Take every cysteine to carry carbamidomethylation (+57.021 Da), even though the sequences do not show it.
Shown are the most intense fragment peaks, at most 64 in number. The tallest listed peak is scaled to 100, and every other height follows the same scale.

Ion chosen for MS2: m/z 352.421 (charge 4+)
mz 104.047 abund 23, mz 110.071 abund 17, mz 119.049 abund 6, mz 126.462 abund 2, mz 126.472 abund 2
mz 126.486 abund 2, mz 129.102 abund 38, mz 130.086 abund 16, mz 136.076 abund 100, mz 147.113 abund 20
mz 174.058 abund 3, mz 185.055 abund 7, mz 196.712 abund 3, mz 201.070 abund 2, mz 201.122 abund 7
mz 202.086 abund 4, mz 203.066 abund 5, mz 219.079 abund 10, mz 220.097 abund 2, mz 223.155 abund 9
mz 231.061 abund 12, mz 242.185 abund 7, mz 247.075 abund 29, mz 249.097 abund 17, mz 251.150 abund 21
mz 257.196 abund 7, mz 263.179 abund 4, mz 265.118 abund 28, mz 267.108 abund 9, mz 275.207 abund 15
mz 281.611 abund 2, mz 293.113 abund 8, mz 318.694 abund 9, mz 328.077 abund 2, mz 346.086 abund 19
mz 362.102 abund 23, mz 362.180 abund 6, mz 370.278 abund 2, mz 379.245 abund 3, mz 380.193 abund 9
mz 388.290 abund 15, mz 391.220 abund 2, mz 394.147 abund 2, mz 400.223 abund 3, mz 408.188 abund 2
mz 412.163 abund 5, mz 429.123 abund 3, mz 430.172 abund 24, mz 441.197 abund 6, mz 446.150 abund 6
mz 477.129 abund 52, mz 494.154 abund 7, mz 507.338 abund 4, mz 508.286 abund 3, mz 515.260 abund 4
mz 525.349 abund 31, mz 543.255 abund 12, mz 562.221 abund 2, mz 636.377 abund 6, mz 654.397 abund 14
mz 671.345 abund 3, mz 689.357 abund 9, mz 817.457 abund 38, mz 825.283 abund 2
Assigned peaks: imm H (110.071) | y_1-H2O (129.102) | y_1-NH3 (130.086) | imm Y (136.076) | y_1 (147.113) | int. DD-CO (203.066) | a_2 (219.079) | int. HL-CO (223.155) | int. DD (231.061) | int. LK (242.185) | b_2 (247.075) | int. EH-H2O (249.097) | int. HL (251.150) | y_2-H2O (257.196) | y_4²⁺ (263.179) | int. YE-CO (265.118) | int. EH (267.108) | y_2 (275.207) | int. YE (293.113) | y_5-H2O²⁺ (318.694) | int. DDD (346.086) | b_3 (362.102) | int. EHL-H2O (362.180) | y_3-H2O (370.278) | int. HLK (379.245) | int. EHL (380.193) | y_3 (388.290) | y_6-H2O²⁺ (400.223) | int. YEH-H2O (412.163) | int. YEH (430.172) | b_4 (477.129) | y_4-H2O (507.338) | int. EHLK (508.286) | y_4 (525.349) | int. IYEH (543.255) | y_5-H2O (636.377) | y_5 (654.397) | y_6 (817.457)
Candidate sequences:
1. MDDDIYEHLKK	confident
Modified residues: none
Molecular formula: C61H95N15O21S
Calculated monoisotopic mass: 1405.6548 Da
Share of listed intensity explained: 85%
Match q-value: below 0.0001
Precursor neutral mass: 1405.655 Da
Residues the ladder does not order: M1-D2

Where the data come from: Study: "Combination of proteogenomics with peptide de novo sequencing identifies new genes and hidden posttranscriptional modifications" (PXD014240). organism=Sordaria macrospora. Recorded for this sample: strain: R19027 (wild type); genotype: wild type; genome: PRJNA391581; material: mycelium; time: 7 days; medium: BMM liquid medium; method: trypsin digestion, pH 8. Protease used: trypsin.